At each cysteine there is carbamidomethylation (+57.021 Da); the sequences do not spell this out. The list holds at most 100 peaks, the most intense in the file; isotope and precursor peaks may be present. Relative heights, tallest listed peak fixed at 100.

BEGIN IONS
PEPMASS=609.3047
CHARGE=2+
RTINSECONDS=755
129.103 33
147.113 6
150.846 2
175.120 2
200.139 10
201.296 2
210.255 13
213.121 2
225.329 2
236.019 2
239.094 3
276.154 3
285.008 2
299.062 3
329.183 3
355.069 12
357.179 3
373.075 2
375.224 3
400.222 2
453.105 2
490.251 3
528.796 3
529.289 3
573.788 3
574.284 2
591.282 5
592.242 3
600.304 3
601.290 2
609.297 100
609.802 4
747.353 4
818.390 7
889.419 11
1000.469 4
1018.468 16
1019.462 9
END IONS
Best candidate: AKEAAEQDVEK
Certainty: very high
Formula: C50H84N14O21
Precursor error: +1.1 ppm
Matched intensity: 37%
Protein: Large ribosomal subunit protein eL13 (RPL13, P26373)
Location: 199-209
Organism: Homo sapiens
Observed mass: 1216.595 Da
Order taken from the database: none
Matched peaks:
ion	m/z
y1-H2O	129.103
y1	147.113
b2	200.139
y2	276.154
b3	329.183
y3	375.224
b4	400.222
y4	490.251
y10 2+	573.788
y10 2+ M+1	574.284
b6	600.304
y6	747.353
y7	818.390
y8	889.419
y9	1018.468

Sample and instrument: The specimen is from Homo sapiens. The peptides come from proteins digested with trypsin. Fragmentation was carried out by HCD, with LTQ Orbitrap as the instrument.